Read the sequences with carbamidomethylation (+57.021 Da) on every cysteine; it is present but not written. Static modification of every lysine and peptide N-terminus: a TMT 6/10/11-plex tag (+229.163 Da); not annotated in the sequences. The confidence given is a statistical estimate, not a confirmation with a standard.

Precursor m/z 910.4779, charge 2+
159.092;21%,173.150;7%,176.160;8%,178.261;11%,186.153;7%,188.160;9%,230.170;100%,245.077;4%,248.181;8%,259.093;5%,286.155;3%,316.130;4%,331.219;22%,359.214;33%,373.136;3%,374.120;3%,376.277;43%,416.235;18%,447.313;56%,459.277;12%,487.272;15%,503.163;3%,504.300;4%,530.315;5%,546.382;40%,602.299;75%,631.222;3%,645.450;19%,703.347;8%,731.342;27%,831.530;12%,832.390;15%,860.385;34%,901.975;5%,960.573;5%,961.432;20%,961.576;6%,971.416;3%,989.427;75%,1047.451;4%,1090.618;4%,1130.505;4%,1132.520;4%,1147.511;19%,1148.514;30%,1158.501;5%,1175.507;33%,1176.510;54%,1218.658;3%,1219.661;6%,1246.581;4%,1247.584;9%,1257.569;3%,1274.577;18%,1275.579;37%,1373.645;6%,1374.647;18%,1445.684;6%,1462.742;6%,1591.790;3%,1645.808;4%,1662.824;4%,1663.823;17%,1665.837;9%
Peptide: EGADEEEWVVAK (confidence 0.99)
Modified residues: only the fixed ones
Molecular formula: C75[13C]8H128N16[15N]2O27
Theoretical neutral mass: 1818.9405 Da
Matched intensity: 72%
Cleavages seen: 11 of 11
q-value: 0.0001
Peak labels: imm W 159.09, cleaved tag 230.17, int(DE) 245.08, int(EE) 259.09, int(WV) 286.16, int(EW) 316.13, a1 331.22, b1 359.21, int(GADE) 373.14, int(DEE) 374.12, y1 376.28, b2 416.24, y2 447.31, a3 459.28, b3 487.27, int(DEEE) 503.16, y3 546.38, b4 602.30, y4 645.45, a5 703.35, b5 731.34, y5 831.53, a6 832.39, b6 860.39, y6 960.57, a7 961.43, y6 M+1 961.58, b7-H2O 971.42, b7 989.43, a8 1147.51, b8 1175.51, y8 1218.66, a9 1246.58, b9 1274.58, b10 1373.65

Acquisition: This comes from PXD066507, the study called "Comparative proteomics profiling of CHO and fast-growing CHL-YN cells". The biological source of the sample is Cricetulus griseus. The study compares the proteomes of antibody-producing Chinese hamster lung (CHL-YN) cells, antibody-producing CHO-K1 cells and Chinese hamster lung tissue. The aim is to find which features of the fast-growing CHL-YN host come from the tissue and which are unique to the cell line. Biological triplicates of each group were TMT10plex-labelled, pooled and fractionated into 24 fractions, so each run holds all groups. Experimental condition: tmt channels: CHO-K1-IgG cells, CHL-YN-IgG cells, lung tissue (triplicates); fraction: 24. Proteins were proteolysed with trypsin. Fragmentation: HCD; instrument: Orbitrap Fusion Lumos.